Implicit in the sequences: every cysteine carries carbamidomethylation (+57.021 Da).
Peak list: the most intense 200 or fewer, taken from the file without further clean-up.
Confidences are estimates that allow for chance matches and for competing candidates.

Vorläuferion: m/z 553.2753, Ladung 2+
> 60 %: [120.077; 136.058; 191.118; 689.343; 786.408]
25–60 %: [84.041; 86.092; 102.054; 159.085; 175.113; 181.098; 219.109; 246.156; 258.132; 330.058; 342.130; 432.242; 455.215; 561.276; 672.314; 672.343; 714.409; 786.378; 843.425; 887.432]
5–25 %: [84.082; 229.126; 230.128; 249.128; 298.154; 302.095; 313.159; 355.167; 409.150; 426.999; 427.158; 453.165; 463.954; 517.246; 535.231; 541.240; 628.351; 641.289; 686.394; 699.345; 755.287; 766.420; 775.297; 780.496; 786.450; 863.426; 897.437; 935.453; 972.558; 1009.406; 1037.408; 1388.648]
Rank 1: AFTPQEWAR
Reliability: 0.99
Modifications: none; Formula: C51H72N14O14; Calculated monoisotopic mass: 1104.5352 Da; Error: +0.7 ppm
Identified fragments: 246.156 (y2) | 432.242 (y3) | 561.276 (y4) | 689.343 (y5) | 786.378 (y6) | 887.432 (y7) | 219.109 (b2) | 229.126 (y2-NH3) | 672.314 (y5-NH3) | 191.118 (a2) | 541.240 (int(PQEW)) | 102.054 (immonium E)

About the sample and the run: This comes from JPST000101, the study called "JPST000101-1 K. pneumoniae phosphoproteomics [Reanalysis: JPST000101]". Source organism: Klebsiella pneumoniae. Conditions of this sample: extract: phosphopeptide enrichment. Protease for the digest: trypsin. Measured on TripleTOF 5600.